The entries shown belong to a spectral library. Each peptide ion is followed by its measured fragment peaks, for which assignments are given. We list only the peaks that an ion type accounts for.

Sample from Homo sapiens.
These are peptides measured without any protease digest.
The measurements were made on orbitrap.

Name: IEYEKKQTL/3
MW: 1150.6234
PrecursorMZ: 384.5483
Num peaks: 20
84.045 6 imm E-H2O
84.081 6 imm K-NH3
86.097 100 imm L/I
101.072 4 imm Q
102.055 24 imm E
132.102 7 y1
136.076 22 imm Y
215.139 14 a2
233.149 6 y2
243.134 4 b2
265.119 19 int. EY-CO
275.103 4 int. EY-H2O
293.114 3 int. EY
364.719 4 y6-H2O²⁺
489.303 5 y4
617.398 11 y5
746.439 7 y6
909.504 17 y7
1020.537 40 b8
1038.545 12 y8
Assignment confidence: confident, 99%

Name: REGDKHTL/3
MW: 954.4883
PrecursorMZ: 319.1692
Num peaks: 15
74.061 27 imm T
84.081 8 imm K-NH3
86.097 83 imm L/I
110.072 42 imm H
132.102 22 y1
239.114 8 int. HT
286.151 13 b2
313.166 9 precursor-H2O³⁺
343.172 6 b3
362.180 12 b6²⁺
458.199 46 b4
586.292 24 b5
705.341 100 b6-H2O
796.402 8 a7
824.400 16 b7
Assignment confidence: confident, 99%

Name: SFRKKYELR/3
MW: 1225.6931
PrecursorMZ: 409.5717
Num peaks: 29
112.087 10 imm R-NH3
120.081 30 imm F
136.076 53 imm Y
158.092 11 y1-NH3
175.119 43 y1
207.113 53 a2
271.177 10 y2-NH3
285.204 7 int. RK
288.203 67 y2
293.113 13 int. YE
391.209 15 b3
399.235 11 y3-H2O
413.298 11 int. RKK
417.246 55 y3
432.272 8 int. FRK
519.304 33 b4
560.367 22 int. FRKK
580.309 100 y4
647.398 40 b5
708.404 15 y5
782.466 16 a6
792.451 13 b6-H2O
810.462 9 b6
836.498 11 y6
975.574 14 y7-NH3
992.599 18 y7
1122.642 19 y8-NH3
1139.667 66 y8
1226.698 49 precursor
Assignment confidence: confident, 99%

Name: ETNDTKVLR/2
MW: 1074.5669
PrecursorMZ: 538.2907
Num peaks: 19
175.119 52 y1
203.103 25 a2
213.087 17 b2-H2O
216.098 7 int. TN
230.150 8 int. TK
231.098 7 b2
288.204 30 y2
308.711 15 y5²⁺
366.224 7 y6²⁺
387.272 63 y3
414.732 11 y7-NH3²⁺
473.770 9 y8²⁺
515.367 47 y4
616.414 91 y5
713.432 8 y6-H2O
731.441 58 y6
828.458 21 y7-NH3
845.484 100 y7
946.530 9 y8
Assignment confidence: confident, 99%

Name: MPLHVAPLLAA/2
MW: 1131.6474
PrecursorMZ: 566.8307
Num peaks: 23
110.071 21 imm H
157.134 8 int. LA-CO
161.092 43 y2
183.149 9 int. PL-CO
185.128 11 int. LA
211.144 6 int. PL
237.135 11 int. HV
308.172 6 int. HVA
324.174 5 b3-H2O
348.203 11 int. PLH
447.272 13 int. PLHV
451.249 10 a4
479.244 29 b4
518.309 44 int. PLHVA
550.316 19 a5
578.312 43 b5
615.361 15 int. PLHVAP
621.353 9 a6
649.349 100 b6
746.402 30 b7
831.491 17 a8
859.486 67 b8
972.570 6 b9
Assignment confidence: confident, 99%

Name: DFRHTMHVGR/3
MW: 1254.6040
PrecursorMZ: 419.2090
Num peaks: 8
110.071 100 imm H
112.087 20 imm R-NH3
175.119 71 y1
232.141 19 y2
234.638 23 y4²⁺
331.209 46 y3
468.267 48 y4
556.262 32 b4
Assignment confidence: confident, 99%